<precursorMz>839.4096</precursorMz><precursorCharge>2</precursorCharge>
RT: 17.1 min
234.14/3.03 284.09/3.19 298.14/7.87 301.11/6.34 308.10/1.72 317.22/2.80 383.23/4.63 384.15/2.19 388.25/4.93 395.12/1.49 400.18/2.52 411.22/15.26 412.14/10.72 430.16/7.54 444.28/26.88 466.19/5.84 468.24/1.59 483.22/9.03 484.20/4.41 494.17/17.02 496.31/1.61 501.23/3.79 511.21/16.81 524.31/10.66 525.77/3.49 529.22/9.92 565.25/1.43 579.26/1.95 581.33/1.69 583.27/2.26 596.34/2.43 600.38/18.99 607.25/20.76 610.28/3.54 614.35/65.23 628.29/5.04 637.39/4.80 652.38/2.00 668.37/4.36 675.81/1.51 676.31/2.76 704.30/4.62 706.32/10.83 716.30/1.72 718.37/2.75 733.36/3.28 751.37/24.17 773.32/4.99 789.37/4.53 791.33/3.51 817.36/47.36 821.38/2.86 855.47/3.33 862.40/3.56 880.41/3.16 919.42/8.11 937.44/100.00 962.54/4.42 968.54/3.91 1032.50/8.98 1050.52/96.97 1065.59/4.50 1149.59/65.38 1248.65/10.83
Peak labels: 234.14 y2; 444.28 y4; 600.38 y5; 751.37 y6; 880.41 y7; 937.44 y8; 1050.52 y9; 525.77 y9++; 1149.59 y10; 1248.65 y11; 430.16 b4; 529.22 b5; 628.29 b6; 733.36 y6-H2O; 862.40 y7-H2O; 919.42 y8-H2O; 284.09 b3-H2O; 412.14 b4-H2O; 511.21 b5-H2O; 610.28 b6-H2O; 501.23 a5; 301.11 int. GDQ; 308.10 int. C(triox)R; 400.18 int. GDQV; 494.17 int. GEC(triox)R
Putative peptide: EGDQVVIGEC(triox)RPLSK, 0.90
PTMs: trioxidation on C10
Elemental formula: C68H116N20O27S
Monoisotopic mass: 1676.8039 Da
Precursor error: +0.4 ppm
Backbone bonds with an ion: 9 of 14
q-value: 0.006
From protein: Small ribosomal subunit protein uS17 N-terminal domain-containing protein (PPAR00522_LOCUS7061, A0A7S0UW42)
Protein positions: 119-133
Precursor neutral mass: 1676.805 Da
Order not shown by the fragments: E1-Q4, P12-L13, S14-K15

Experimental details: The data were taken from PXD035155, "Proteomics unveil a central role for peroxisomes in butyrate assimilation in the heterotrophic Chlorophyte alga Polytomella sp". Sample source (organism): Polytomella sp. SAG 198.80. Sample details: strain: SAG 198.80; material: cells; medium: HBP medium with butyrate (1 gC/L); time: exponential growth phase. Digestion of the proteins employed trypsin. Data acquired on Q Exactive HF.